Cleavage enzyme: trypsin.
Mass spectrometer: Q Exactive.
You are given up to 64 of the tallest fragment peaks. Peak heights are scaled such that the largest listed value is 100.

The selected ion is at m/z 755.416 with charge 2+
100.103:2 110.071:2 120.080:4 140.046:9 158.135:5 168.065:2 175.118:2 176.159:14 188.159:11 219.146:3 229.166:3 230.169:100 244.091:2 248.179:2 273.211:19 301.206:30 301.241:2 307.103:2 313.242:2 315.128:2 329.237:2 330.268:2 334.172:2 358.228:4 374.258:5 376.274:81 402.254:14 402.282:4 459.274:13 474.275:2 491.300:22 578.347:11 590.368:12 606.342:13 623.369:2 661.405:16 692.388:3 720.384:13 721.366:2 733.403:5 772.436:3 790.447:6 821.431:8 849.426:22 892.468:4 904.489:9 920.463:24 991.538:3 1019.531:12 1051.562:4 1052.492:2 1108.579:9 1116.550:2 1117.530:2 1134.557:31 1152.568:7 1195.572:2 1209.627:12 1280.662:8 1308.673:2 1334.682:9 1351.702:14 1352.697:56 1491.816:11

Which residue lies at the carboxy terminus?
Lysine, written K.

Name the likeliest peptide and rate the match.
1) (tmt)-ATGFNEAVDK(tmt) (almost certain)

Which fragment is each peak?
376.274: y1 +K(tmt)
491.300: y2 +D
590.368: y3 +V
661.405: y4 +A
790.447: y5 +E
904.489: y6 +N
1051.562: y7 +F
1108.579: y8 +G
1209.627: y9 +T
301.206: b1 +(tmt)-A
402.254: b2 +T
459.274: b3 +G
606.342: b4 +F
720.384: b5 +N
849.426: b6 +E
920.463: b7 +A
1019.531: b8 +V
1134.557: b9 +D
474.275: y2-NH3
772.436: y5-H2O
1116.550: b9-H2O
1117.530: b9-NH3
273.211: a1
374.258: a2
578.347: a4
692.388: a5
821.431: a6
892.468: a7
991.538: a8
244.091: int. NE
315.128: int. NEA
120.080: imm F
230.169: whole tag